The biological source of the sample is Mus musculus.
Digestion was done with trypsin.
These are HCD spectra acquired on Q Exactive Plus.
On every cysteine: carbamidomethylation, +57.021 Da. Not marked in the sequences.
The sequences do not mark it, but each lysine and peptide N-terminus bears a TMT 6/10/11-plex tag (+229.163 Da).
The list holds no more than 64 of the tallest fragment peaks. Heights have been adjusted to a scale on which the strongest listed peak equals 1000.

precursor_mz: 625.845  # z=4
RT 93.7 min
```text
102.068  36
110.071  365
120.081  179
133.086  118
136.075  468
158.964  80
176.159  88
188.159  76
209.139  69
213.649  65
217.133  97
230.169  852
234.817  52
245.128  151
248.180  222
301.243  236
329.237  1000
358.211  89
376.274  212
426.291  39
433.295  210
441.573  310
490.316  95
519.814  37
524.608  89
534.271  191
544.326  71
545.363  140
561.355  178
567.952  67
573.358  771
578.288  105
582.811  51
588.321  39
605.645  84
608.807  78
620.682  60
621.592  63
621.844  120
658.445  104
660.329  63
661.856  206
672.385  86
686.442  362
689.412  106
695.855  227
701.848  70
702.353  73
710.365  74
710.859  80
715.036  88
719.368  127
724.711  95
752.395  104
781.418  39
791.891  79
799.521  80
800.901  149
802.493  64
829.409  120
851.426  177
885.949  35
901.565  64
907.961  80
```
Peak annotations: none
Likeliest peptide: unassigned